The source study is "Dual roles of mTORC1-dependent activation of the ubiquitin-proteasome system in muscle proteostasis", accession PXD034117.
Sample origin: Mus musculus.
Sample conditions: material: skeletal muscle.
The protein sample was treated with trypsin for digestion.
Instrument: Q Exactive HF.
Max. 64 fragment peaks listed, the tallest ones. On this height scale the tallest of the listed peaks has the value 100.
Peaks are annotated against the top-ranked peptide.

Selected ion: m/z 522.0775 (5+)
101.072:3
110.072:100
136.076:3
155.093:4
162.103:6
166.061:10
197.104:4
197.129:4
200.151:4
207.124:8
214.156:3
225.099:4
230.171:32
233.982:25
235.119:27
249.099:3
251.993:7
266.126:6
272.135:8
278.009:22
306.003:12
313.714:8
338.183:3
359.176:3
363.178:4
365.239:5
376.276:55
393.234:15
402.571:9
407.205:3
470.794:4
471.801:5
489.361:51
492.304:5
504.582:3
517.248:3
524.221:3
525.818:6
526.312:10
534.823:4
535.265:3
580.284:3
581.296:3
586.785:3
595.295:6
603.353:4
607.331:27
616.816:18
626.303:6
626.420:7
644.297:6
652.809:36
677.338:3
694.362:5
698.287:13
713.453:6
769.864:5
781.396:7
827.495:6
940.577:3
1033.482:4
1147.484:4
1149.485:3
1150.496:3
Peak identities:
101.07,immonium Q
110.07,immonium H
136.08,immonium Y
197.10,int. SH-CO
207.12,int. PH-CO
225.10,int. SH
230.17,intact tag
235.12,int. PH
266.13,int. HQ
272.14,int. DR
313.71,y3++
338.18,int. SHL
363.18,int. PHQ
365.24,a1
376.28,y1
393.23,b1
402.57,y8+++
470.79,y6++
489.36,y2
492.30,b2
517.25,b7++
524.22,int. HDRD
525.82,y7-H2O++
526.31,y7-NH3++
534.82,y7++
586.79,b8-NH3++
595.30,b8++
603.35,y8++
607.33,b3
626.42,y3
644.30,b9-NH3++
652.81,b9++
677.34,int. PHQLNS
694.36,b4
713.45,y4
769.86,b11++
781.40,b5
827.50,y5
940.58,y6
1033.48,b7
Suggested sequence: (+229.16)-YVDSSHDRDPHQLNSHLK(+229.16) [99%]
PTMs: a TMT 6/10/11-plex tag on the N-terminus and a TMT 6/10/11-plex tag on K18 | Monoisotopic mass: 2605.3403 Da | Precursor error: +4.1 ppm | Matched intensity: 75%